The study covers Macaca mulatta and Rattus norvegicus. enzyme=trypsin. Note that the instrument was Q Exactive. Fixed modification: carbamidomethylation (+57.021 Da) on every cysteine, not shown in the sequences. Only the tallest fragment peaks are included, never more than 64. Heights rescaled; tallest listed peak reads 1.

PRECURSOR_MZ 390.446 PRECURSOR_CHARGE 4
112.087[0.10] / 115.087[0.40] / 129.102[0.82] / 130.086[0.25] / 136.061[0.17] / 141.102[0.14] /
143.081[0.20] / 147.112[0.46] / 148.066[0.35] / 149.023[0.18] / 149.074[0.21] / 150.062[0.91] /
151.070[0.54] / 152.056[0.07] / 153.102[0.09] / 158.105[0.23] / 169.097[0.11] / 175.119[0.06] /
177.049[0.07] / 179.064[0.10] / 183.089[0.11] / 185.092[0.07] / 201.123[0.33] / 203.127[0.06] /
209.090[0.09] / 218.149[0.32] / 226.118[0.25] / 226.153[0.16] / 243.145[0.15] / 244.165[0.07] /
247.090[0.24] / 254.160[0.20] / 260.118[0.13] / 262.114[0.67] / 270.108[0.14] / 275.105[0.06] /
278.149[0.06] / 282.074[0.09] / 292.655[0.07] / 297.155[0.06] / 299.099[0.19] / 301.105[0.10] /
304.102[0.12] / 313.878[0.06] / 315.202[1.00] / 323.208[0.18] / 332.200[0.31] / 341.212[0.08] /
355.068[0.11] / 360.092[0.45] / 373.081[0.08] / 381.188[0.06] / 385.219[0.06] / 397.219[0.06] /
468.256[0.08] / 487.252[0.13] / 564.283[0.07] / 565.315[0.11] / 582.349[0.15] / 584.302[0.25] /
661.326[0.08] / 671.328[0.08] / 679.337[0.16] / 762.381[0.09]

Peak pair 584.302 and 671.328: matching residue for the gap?
A residue mass of 87.032, that of serine (S), matches the observed gap of 87.026.

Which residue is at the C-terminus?
K = lysine.

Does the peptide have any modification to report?
Yes, it is modified: phosphorylation on T5.

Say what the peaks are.
a2 at 115.087, y1-18 at 129.102, y1-17 at 130.086, b2 at 143.081, y1 at 147.112, y3^2 at 158.105, y2-17 at 201.123, y2 at 218.149, internal PGD at 270.108, b5-17^2 at 275.105, y6^2 at 292.655, y3 at 315.202, internal PPK at 323.208, b4 at 385.219, b5-98 at 468.256, y5 at 487.252, y6 at 584.302, y7 at 671.328

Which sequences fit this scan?
AANKT(ph)PPKSPGDPAK - 0.90; else AANKTPPKS(ph)PGDPAK - 0.10

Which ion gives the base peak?
That's y3 at m/z 315.202, in other words the last 3 residues (PAK), charge 1+.

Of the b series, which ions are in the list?
b2 and b4.